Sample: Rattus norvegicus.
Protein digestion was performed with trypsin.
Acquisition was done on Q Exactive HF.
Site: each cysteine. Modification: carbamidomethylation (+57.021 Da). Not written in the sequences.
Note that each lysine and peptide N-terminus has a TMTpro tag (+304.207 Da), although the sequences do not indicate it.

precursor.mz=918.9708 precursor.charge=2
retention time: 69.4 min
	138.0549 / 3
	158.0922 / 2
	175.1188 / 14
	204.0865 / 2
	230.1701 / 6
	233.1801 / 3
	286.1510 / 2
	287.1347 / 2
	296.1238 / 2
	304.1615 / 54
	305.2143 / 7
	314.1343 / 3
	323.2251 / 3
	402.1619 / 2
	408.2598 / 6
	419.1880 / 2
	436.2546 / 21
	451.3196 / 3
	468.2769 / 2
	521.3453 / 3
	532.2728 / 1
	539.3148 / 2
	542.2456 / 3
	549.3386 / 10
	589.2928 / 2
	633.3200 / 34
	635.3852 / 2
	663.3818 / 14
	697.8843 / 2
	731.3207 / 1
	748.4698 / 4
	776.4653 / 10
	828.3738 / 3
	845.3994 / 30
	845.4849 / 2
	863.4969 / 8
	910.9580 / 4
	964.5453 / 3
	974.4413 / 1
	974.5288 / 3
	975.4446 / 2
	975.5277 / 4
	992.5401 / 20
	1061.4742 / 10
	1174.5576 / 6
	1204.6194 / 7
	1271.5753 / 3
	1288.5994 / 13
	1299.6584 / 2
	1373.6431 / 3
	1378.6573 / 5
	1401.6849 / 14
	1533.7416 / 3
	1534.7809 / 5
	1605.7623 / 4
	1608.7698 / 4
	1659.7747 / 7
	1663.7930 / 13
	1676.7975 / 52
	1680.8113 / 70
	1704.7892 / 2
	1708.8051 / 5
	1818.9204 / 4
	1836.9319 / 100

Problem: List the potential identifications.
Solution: MINLSEPDTIDER - almost certain

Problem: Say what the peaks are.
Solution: y1+ (175.1188); y2+ (304.1615); y3+ (419.1880); y4+ (532.2728); y5+ (633.3200); y7+ (845.3994); y8+ (974.4413); y9+ (1061.4742); y10+ (1174.5576); y11+ (1288.5994); y12+ (1401.6849); b1+ (436.2546); b2+ (549.3386); b3+ (663.3818); b4+ (776.4653); b5+ (863.4969); b6+ (992.5401); b8+ (1204.6194); y1-NH3+ (158.0922); y2-H2O+ (286.1510); y2-NH3+ (287.1347); y3-NH3+ (402.1619); y6-NH3+ (731.3207); y7-NH3+ (828.3738); y11-NH3+ (1271.5753); b5-H2O+ (845.4849); b6-H2O+ (974.5288); a1+ (408.2598); a2+ (521.3453); a3+ (635.3852); a4+ (748.4698); a6+ (964.5453); p+ (1836.9319); int. SEP-H2O (296.1238); int. SEP (314.1343); int. PDTID (542.2456); tag ion (305.2143); y8+ isotope (975.4446)

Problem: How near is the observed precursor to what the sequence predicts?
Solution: A theoretical m/z of 918.9703 puts the error at +0.6 ppm.

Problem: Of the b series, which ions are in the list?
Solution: b1, b2, b3, b4, b5, b6 and b8.

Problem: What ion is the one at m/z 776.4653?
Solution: m/z 776.4653 is b4+: the first 4 residues (MINL), charge 1+.